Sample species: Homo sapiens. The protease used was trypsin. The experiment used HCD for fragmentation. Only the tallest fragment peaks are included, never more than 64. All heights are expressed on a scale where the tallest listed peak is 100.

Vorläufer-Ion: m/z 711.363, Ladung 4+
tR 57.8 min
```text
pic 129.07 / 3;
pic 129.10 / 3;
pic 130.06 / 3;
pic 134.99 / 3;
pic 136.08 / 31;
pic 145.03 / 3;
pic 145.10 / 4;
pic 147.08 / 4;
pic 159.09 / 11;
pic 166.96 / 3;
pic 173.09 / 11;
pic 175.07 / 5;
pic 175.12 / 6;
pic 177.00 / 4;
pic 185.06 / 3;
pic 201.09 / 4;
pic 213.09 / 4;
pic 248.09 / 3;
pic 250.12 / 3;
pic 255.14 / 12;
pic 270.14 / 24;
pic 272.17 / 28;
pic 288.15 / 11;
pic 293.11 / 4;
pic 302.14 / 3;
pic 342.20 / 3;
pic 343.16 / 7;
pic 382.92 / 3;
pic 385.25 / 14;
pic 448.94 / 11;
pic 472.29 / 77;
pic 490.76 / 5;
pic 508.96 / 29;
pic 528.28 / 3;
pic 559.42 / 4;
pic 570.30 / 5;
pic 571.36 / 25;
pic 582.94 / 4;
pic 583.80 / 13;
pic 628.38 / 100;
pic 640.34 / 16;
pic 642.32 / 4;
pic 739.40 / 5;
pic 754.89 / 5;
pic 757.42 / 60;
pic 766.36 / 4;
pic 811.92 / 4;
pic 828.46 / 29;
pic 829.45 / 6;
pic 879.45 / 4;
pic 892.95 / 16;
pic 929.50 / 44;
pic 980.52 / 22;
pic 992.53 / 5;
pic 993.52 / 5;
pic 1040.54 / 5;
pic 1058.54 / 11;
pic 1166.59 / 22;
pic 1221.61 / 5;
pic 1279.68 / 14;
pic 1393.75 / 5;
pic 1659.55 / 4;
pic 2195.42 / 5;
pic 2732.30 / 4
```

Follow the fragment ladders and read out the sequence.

For the precursor at m/z 711.363 in charge state 4+, the neutral mass is 2841.423 Da.

y series, C-terminal end first, starting from the mass of water plus a proton (19.018):
y1 175.12: +156.10 = R
y2 272.17: +97.05 = P
y3 385.25: +113.08 = L/I
y4 472.29: +87.04 = S
y5 571.36: +99.07 = V
y6 628.38: +57.02 = G
y7 757.42: +129.04 = E
y8 828.46: +71.04 = A
y9 929.50: +101.04 = T
y10 1058.54: +129.04 = E
y11 1221.61: +163.07 = Y
Last y -> MH+ (whole peptide): 1620.82 = a stretch of undetermined residues

b-ion ladder, read starting at the N-terminus, from a single proton (1.007):
b2 175.07: +174.06 = a mass that would fit S + S
b3 288.15: +113.08 = L/I
b 980.52: +692.37 = a stretch of undetermined residues
b 1166.59: +186.07 = W
b 1279.68: +113.09 = L/I

b 1279.68 plus y 1221.61 differs from the neutral mass plus two protons by 342.15 = a stretch of undetermined residues

What the steps support is [174.06 Da]L[692.37 Da]WL[342.15 Da]YETAEGVSLPR; they leave the rest open. Read L as L or I.

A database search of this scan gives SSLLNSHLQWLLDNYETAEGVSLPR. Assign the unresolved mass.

Gap 174.06 -> SS (174.064)
Gap 692.37 -> LNSHLQ (692.361)
Gap 342.15 -> LDN (342.154)
Calculated mass 2841.430 Da; observed 2841.423 Da.

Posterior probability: 99%
Labelled peaks: 136.08 is imm Y; 145.10 is int TA-CO; 147.08 is a2; 159.09 is imm W; 173.09 is int TA; 175.07 is b2; 175.12 is y1; 201.09 is int AE; 255.14 is y2-NH3; 270.14 is b3-H2O; 272.17 is y2; 288.15 is b3; 293.11 is int YE; 302.14 is int ETA; 342.20 is int LLD; 343.16 is int LDN; 385.25 is y3; 472.29 is y4; 490.76 is b9^2; 528.28 is int WLLD; 571.36 is y5; 583.80 is b10^2; 628.38 is y6; 640.34 is b11^2; 739.40 is y7-H2O; 757.42 is y7; 828.46 is y8; 892.95 is b15^2; 929.50 is y9; 980.52 is b9; 1040.54 is y10-H2O; 1058.54 is y10; 1166.59 is b10; 1221.61 is y11; 1279.68 is b11